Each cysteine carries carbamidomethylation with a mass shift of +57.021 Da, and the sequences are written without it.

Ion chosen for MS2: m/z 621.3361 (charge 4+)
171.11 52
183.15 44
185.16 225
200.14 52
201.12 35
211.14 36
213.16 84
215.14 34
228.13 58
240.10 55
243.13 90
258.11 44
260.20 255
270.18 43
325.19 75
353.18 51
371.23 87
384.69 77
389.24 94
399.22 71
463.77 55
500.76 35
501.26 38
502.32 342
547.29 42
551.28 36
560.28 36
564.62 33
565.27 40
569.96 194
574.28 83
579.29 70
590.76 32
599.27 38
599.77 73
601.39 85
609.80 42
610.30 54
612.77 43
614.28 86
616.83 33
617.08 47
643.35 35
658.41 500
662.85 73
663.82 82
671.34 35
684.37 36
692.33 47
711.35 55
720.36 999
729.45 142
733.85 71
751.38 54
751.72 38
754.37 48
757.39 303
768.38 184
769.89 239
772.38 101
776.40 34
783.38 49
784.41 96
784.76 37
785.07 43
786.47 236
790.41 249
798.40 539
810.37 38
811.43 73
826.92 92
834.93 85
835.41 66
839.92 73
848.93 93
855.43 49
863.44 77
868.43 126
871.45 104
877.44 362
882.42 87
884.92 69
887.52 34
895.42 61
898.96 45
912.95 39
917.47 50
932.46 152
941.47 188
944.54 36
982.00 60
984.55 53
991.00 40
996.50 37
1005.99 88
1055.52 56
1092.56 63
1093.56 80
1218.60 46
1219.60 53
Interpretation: IVSRPEELREDDVGTGAGVLEIK
Match probability: 0.99
Runners-up: none found
Mods: none
Chemical formula: C106H180N30O38
Monoisotopic mass: 2481.3075 Da
Error: +3.1 ppm
Bond coverage: 14 of 22
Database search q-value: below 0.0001
Protein match: T-complex protein 1 subunit gamma (CCT3, A0A8C0T730)
Order taken from the database: S3-E7, L8-D11, I22-K23
Peak labels: y2 260.20, y3 389.24, y4 502.32, y5 601.39, y6 658.41, y7 729.45, y8 786.47, y9 887.52, y10 944.54, y21^3 757.39, y22^3 790.41, b2 213.16, b7 811.43, b11^2 662.85, b12^2 720.36, b13^2 769.89, b14^2 798.40, b15^2 848.93, b16^2 877.44, b17^2 912.95, b18^2 941.47, b19^2 991.00, y3-H2O 371.23, y10-H2O^2 463.77, b12-H2O^2 711.35, b15-H2O^2 839.92, b16-H2O^2 868.43, b18-H2O^2 932.46, b19-H2O^2 982.00, a2 185.16, precursor-H2O^4 616.83, precursor-NH3^4 617.08, int(EL-CO) 215.14, int(AGV) 228.13, int(EL) 243.13, int(GVL) 270.18, int(GVLE) 399.22, int(PEELRE) 754.37

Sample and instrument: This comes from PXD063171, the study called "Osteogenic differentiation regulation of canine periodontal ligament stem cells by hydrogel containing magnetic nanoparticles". The material is from Canis lupus lupus. Sample conditions: material: periodontal ligament stem cells. For digestion, trypsin was used. Instrument for these spectra: Q Exactive.